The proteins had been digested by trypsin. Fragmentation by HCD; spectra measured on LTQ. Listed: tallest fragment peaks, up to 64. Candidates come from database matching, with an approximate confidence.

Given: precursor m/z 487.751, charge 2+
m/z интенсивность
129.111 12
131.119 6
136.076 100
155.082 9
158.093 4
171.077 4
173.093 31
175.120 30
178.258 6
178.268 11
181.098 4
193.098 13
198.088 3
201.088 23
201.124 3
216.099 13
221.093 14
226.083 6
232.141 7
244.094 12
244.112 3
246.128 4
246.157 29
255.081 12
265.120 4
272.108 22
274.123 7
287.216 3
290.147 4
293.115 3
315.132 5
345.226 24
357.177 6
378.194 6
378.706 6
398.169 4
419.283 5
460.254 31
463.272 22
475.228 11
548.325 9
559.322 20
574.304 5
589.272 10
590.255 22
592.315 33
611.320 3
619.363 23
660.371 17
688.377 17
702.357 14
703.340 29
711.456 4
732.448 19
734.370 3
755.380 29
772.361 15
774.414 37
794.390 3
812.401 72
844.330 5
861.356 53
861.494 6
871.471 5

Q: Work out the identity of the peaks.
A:
  774.414 y7
  173.093 a2
  460.254 y4
  175.120 y1
  345.226 y3
  201.088 b2
  559.322 y5
  660.371 y6
  232.141 y2
  378.706 y7-H2O++
  315.132 b3
  398.169 b4-H2O
  158.093 y1-NH3

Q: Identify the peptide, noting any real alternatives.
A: AENTVDIGR
Probability: 99%
Other contenders: none in contention

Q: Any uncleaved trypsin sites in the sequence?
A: No missed cleavages.

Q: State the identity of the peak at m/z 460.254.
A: m/z 460.254, ion y4, the last 4 residues (DIGR), charge 1+.